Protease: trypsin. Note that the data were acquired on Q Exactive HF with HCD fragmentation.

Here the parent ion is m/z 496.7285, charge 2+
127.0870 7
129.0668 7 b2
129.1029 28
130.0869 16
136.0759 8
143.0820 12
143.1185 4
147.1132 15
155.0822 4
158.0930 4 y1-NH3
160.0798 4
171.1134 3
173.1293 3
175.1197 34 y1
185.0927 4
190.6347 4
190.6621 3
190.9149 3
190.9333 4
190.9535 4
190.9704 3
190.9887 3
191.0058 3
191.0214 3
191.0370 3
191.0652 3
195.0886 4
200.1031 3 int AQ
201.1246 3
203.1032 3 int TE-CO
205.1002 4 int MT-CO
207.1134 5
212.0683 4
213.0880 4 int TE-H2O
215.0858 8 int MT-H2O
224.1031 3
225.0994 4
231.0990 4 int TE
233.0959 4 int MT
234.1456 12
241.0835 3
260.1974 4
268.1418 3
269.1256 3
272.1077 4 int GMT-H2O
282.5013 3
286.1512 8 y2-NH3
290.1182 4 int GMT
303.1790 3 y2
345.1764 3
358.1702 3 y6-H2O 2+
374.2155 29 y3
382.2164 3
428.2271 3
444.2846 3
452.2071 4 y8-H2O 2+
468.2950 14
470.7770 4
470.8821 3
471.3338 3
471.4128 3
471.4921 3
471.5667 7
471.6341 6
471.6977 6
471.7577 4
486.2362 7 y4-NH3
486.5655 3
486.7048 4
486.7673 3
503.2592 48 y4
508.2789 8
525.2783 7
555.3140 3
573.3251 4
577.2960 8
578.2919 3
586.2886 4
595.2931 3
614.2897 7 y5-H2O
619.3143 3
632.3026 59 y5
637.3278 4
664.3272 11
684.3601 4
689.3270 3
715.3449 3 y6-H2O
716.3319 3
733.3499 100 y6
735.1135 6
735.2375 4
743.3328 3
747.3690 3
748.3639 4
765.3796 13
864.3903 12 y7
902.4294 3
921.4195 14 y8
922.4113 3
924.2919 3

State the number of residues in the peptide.
Peptide length = 9 residues.

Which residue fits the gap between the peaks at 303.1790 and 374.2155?
For a gap of 71.0365, the match is alanine (A), with residue mass 71.0371.

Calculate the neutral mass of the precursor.
The expression (m/z − 1.00728) × 2 evaluates to 991.442 Da.

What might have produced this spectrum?
AGMTEEAQR
Reliability: almost certain, 99%
Other possibilities: -

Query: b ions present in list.
b2.

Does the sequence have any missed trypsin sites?
No missed sites.